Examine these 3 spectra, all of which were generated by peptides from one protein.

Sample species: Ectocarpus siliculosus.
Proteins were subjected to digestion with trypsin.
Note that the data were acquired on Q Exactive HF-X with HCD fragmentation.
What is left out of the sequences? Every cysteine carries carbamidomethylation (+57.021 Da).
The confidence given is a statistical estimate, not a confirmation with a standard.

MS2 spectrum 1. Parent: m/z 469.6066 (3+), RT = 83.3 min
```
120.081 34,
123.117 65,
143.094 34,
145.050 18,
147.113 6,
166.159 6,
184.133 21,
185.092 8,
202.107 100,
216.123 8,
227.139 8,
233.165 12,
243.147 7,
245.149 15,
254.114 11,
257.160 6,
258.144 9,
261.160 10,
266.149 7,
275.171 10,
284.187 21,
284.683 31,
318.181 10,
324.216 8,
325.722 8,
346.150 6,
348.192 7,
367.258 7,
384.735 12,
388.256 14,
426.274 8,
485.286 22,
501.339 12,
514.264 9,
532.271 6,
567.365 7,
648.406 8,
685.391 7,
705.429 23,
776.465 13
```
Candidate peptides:
1) FLSPSVAGFLLQK (confidence 0.99)
Fragment ions:
m/z 147.113: y1
m/z 275.171: y2
m/z 388.256: y3
m/z 501.339: y4
m/z 648.406: y5
m/z 705.429: y6
m/z 776.465: y7
m/z 261.160: b2
m/z 348.192: b3
m/z 532.271: b5
m/z 257.160: y2-H2O
m/z 258.144: y2-NH3
m/z 243.147: b2-H2O
m/z 514.264: b5-H2O
m/z 233.165: a2
m/z 318.181: internal-GFL
m/z 120.081: immonium F

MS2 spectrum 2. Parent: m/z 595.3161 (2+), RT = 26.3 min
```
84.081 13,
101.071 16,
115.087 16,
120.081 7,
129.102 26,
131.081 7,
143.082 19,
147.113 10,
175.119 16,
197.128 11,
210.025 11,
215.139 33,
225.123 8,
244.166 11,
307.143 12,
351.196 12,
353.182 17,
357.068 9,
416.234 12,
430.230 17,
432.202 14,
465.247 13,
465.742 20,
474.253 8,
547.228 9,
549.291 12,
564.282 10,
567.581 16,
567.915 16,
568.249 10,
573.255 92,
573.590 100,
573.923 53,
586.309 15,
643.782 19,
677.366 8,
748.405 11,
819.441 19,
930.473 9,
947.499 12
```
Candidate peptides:
1) EIQAALKECK (confidence 0.99)
Fragment ions:
m/z 147.113: y1
m/z 307.143: y2
m/z 564.282: y4
m/z 677.366: y5
m/z 748.405: y6
m/z 819.441: y7
m/z 947.499: y8
m/z 474.253: y8(2+)
m/z 129.102: y1-H2O
m/z 930.473: y8-NH3
m/z 465.247: y8-H2O(2+)
m/z 465.742: y8-NH3(2+)
m/z 225.123: b2-H2O
m/z 353.182: b3-H2O
m/z 215.139: a2
m/z 586.309: prec-H2O(2+)
m/z 84.081: immonium K-NH3
m/z 101.071: immonium Q

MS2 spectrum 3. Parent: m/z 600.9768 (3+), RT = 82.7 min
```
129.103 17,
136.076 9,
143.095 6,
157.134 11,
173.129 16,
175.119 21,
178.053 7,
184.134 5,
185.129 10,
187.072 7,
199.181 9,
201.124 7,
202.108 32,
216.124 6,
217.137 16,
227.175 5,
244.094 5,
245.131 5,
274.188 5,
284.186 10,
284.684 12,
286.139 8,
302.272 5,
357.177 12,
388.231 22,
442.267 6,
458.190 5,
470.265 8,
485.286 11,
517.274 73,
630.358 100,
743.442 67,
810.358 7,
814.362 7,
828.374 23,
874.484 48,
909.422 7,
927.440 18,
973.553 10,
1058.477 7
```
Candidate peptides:
1) IADGLGDGEVMLLENVR (confidence 0.99)
Fragment ions:
m/z 175.119: y1
m/z 274.188: y2
m/z 388.231: y3
m/z 517.274: y4
m/z 630.358: y5
m/z 743.442: y6
m/z 874.484: y7
m/z 973.553: y8
m/z 185.129: b2
m/z 357.177: b4
m/z 470.265: b5
m/z 828.374: b9
m/z 927.440: b10
m/z 1058.477: b11
m/z 810.358: b9-H2O
m/z 157.134: a2
m/z 442.267: a5
m/z 187.072: internal-AD
m/z 199.181: internal-LL-CO
m/z 217.137: internal-ML-CO
m/z 227.175: internal-LL
m/z 244.094: internal-EN
m/z 245.131: internal-ML
m/z 286.139: internal-DGL

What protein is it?
Phosphoglycerate kinase (Esi_0151_0005, D8LFP9).

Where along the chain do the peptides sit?
IADGLGDGEVMLLENVR (149-165), FLSPSVAGFLLQK (209-221), EIQAALKECK (350-359).

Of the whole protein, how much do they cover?
9% of the protein: 40 of 444 residues.